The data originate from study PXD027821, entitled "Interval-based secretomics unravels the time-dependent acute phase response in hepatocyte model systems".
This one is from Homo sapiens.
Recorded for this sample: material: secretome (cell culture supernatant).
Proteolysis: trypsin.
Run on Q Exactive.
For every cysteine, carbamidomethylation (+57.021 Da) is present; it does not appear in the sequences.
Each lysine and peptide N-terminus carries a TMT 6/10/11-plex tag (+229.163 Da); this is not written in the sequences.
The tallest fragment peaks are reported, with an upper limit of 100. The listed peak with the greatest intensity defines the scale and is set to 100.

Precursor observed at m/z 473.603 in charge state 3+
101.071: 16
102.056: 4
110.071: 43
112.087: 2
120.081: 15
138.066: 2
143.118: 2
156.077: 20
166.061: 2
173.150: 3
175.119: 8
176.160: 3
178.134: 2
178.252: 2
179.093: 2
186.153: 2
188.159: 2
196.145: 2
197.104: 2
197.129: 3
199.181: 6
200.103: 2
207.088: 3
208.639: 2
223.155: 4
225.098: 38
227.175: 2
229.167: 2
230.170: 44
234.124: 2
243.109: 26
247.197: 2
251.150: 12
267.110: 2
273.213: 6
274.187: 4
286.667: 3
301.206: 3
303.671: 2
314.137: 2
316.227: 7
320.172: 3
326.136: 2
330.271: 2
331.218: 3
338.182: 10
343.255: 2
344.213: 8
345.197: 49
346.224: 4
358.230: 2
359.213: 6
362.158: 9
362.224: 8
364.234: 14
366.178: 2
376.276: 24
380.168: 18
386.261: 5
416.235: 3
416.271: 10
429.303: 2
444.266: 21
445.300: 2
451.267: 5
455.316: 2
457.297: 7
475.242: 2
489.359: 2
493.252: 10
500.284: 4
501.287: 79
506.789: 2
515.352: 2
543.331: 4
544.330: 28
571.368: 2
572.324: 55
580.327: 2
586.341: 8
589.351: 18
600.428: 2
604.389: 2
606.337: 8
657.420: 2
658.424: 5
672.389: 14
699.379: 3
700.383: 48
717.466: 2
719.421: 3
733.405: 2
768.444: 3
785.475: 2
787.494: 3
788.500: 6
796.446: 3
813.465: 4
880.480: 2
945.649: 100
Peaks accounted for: 156.077: y1 +H, 243.109: y2 +S, 380.168: y3 +H, 493.252: y4 +L, 606.337: y5 +L, 303.671: y5^2+, 719.421: y6 +I, 345.197: b1 +D, 444.266: b2 +V, 501.287: b3 +G, 572.324: b4 +A, 700.383: b5 +Q, 813.465: b6 +I, 138.066: y1-18, 225.098: y2-18, 362.158: y3-18, 475.242: y4-18, 796.446: b6-17, 416.271: a2, 544.330: a4, 672.389: a5, 785.475: a6, 199.181: internal-IL-28, 200.103: internal-AQ, 223.155: internal-LH-28, 227.175: internal-IL, 251.150: internal-LH, 320.172: internal-LHS-18, 338.182: internal-LHS, 364.234: internal-LLH, 451.267: internal-LLHS, 101.071: immonium Q, 110.071: immonium H, 230.170: intact tag
Candidates: {"DVGAQILLHSH": "99%"}
Molecular formula: C60[13C]4H104N17[15N]O18 | Matched intensity: 63% | Source protein: Cytosolic non-specific dipeptidase (CNDP2, Q96KP4) | Taxon: Homo sapiens | Observed mass: 1417.787 Da | Specificity: one end was not made by the enzyme | Residues the ladder does not order: none